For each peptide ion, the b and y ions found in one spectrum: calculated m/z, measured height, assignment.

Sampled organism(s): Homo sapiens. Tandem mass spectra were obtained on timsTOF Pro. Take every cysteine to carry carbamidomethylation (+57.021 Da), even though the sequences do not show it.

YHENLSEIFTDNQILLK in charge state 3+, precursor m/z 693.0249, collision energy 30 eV
  260.197,"51" (y2)
  301.130,"68" (b2)
  373.281,"80" (y3)
  430.172,"20" (b3)
  437.190,"62" (b7^2)
  472.774,"100" (y8^2)
  486.365,"54" (y4)
  493.733,"56" (b8^2)
  544.215,"41" (b4)
  546.308,"83" (y9^2)
  567.267,"49" (b9^2)
  614.424,"40" (y5)
  657.299,"37" (b5)
  728.466,"39" (y6)
  744.331,"26" (b6)
  796.355,"83" (b13^2)
  843.493,"81" (y7)
  873.374,"63" (b7)
  944.541,"70" (y8)
  986.458,"72" (b8)
  1091.609,"22" (y9)
  1133.526,"38" (b9)
  1204.694,"47" (y10)
  1333.736,"49" (y11)

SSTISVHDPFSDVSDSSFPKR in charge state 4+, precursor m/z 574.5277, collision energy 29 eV
  361.203,"100" (y6^2)
  389.203,"36" (b4)
  400.267,"93" (y3)
  462.725,"35" (b9^2)
  511.767,"80" (y9^2)
  547.335,"26" (y4)
  612.796,"68" (y11^2)
  634.367,"30" (y5)
  637.288,"44" (b12^2)
  686.331,"54" (y12^2)
  686.823,"86" (b13^2)
  721.399,"57" (y6)
  734.857,"49" (y13^2)
  827.389,"27" (b8)
  836.426,"59" (y7)
  860.900,"24" (y15^2)
  910.434,"30" (y16^2)
  923.458,"50" (y8)
  924.442,"37" (b9)
  1022.527,"28" (y9)
  1137.553,"33" (y10)
  1224.585,"13" (y11)
  1371.654,"12" (y12)

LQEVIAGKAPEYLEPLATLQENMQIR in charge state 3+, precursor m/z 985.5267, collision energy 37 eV
  242.150,"47" (b2)
  371.193,"53" (b3)
  416.262,"44" (y3)
  470.261,"55" (b4)
  504.298,"60" (b10^2)
  516.269,"63" (y8^2)
  547.302,"27" (y4)
  566.793,"48" (y9^2)
  568.819,"35" (b11^2)
  583.345,"94" (b5)
  602.311,"36" (y10^2)
  650.351,"48" (b12^2)
  654.382,"40" (b6)
  661.345,"46" (y5)
  706.893,"44" (b13^2)
  707.380,"59" (y12^2)
  711.404,"29" (b7)
  771.414,"59" (b14^2)
  771.901,"47" (y13^2)
  790.388,"70" (y6)
  819.940,"28" (b15^2)
  828.443,"30" (y14^2)
  839.499,"33" (b8)
  876.483,"100" (b16^2)
  909.975,"44" (y15^2)
  910.536,"31" (b9)
  912.001,"35" (b17^2)
  918.446,"75" (y7)
  962.525,"35" (b18^2)
  1019.067,"32" (b19^2)
  1031.530,"52" (y8)
  1058.541,"35" (y18^2)
  1083.096,"52" (b20^2)
  1132.578,"40" (y9)
  1136.631,"51" (b11)
  1147.618,"25" (b21^2)
  1151.099,"66" (y20^2)
  1186.618,"57" (y21^2)
  1203.615,"33" (y10)
  1243.160,"32" (y22^2)
  1270.159,"51" (b23^2)
  1292.694,"31" (y23^2)
  1316.699,"14" (y11)
  1357.215,"39" (y24^2)
  1413.752,"53" (y12)
  1541.821,"26" (b14)

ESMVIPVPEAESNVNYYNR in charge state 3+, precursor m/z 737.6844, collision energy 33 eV
  348.122,"41" (b3)
  447.191,"53" (b4)
  452.225,"27" (y3)
  515.241,"75" (y8^2)
  560.275,"71" (b5)
  615.281,"32" (y10^2)
  615.289,"34" (y4)
  657.328,"73" (b6)
  679.802,"9" (y11^2)
  728.329,"84" (y12^2)
  729.331,"100" (y5)
  756.396,"26" (b7)
  777.863,"32" (y13^2)
  826.389,"40" (y14^2)
  828.400,"55" (y6)
  882.931,"27" (y15^2)
  942.443,"41" (y7)
  1029.475,"12" (y8)
  1158.517,"14" (y9)
  1182.571,"16" (b11)
  1229.555,"18" (y10)
  1358.597,"18" (y11)
  1455.650,"23" (y12)

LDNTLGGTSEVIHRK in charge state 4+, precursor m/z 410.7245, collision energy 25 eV
  277.182,"71" (y4^2)
  434.754,"63" (y7^2)
  440.273,"49" (y3)
  444.209,"42" (b4)
  542.299,"100" (y10^2)
  553.357,"54" (y4)
  652.425,"83" (y5)
  706.386,"19" (y13^2)
  868.500,"37" (y7)